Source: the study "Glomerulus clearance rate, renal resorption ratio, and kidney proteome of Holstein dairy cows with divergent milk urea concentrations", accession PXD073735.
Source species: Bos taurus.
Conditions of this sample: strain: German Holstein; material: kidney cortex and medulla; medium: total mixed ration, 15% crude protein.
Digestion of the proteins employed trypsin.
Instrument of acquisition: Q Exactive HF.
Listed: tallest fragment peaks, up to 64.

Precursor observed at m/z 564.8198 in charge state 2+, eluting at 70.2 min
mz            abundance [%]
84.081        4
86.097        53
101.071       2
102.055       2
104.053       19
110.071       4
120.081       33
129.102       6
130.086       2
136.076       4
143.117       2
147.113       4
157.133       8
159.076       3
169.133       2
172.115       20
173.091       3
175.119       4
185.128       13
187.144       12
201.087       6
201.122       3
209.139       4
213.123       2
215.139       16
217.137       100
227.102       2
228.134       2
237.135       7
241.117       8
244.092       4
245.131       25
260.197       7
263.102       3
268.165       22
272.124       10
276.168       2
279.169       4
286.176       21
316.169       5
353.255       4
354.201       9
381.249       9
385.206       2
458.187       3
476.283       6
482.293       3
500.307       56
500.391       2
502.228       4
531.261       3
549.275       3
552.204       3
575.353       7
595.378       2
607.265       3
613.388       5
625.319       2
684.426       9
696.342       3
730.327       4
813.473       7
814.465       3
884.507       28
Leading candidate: MIAEAIPE(me)LK (confidence 90%)
PTMs: methylation on E8 | Elemental formula: C51H89N11O15S | Precursor error: -0.9 ppm | Matched intensity: 63% | Species: Bos taurus
Peaks accounted for:
84.081: imm. K-NH3
86.097: imm. L/I
102.055: imm. E
104.053: imm. M
129.102: y(1)-H2O
130.086: y(1)-NH3
147.113: y(1)
157.133: int IA-CO
173.091: int AE-CO
185.128: int IA
201.087: int AE
213.123: int PE(me)-CO
217.137: a(2)
241.117: int PE(me)
245.131: b(2)
260.197: y(2)
272.124: int AEA
316.169: b(3)
354.201: int IPE(me)
385.206: int IAEA
482.293: y(4)-H2O
500.307: y(4)
595.378: y(5)-H2O
613.388: y(5)
684.426: y(6)
813.473: y(7)
884.507: y(8)